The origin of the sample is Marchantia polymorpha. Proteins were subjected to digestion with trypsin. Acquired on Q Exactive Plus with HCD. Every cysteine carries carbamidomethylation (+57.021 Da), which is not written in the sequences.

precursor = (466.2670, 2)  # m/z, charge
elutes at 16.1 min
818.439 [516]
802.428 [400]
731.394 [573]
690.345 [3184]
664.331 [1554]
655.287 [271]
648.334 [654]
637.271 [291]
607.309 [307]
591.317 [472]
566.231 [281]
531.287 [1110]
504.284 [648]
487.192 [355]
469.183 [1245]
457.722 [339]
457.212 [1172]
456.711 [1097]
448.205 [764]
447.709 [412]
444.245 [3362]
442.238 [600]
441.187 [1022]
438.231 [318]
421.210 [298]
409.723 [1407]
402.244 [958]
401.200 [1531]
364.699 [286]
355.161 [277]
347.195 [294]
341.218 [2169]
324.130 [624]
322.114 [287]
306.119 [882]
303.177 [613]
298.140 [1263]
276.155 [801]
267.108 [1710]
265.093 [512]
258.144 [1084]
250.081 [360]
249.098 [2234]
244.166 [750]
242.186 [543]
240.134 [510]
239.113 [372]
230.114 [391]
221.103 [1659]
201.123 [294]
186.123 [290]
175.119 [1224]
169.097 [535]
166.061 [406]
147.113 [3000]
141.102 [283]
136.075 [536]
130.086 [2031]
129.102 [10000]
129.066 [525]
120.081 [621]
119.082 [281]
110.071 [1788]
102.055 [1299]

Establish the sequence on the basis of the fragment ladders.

Neutral precursor mass: 930.519 Da, from m/z 466.2670 at charge 2+.

y ladder from the C-terminus, baseline water + proton = 19.018:
y1 147.113: +128.095 = K
y2 244.166: +97.053 = P
y3 341.218: +97.052 = P
y4 504.284: +163.066 = Y
y 690.345: +186.061 = a gap, perhaps W, or A + D, or E + G
y 818.439: +128.094 = K
From the end of the y ladder to the whole peptide (MH+): 113.09 = L/I

From a start of one proton (1.007), the b ions read from the N-terminal end:
b2 242.186: +241.179 = a gap, perhaps K + L/I
b 591.317: +349.131 = a gap, perhaps W + Y
MH+ - H2O - last b ion: 322.20 = an unresolved gap

That gives LK(186.061 Da)YPPK; these steps do not settle the rest. Each L may be isoleucine.

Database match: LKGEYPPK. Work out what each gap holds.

186.061 Da is GE, whose residues add up to 186.064.
Its calculated mass is 930.517 Da, and the precursor gives 930.519.

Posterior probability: 0.99
Ion assignments:
imm. E: 102.055
y1-H2O: 129.102
y1-NH3: 130.086
imm. Y: 136.075
y1: 147.113
b2: 242.186
y2: 244.166
y3: 341.218
y7^2: 409.723
y4: 504.284
b5: 591.317
y6: 690.345
y7: 818.439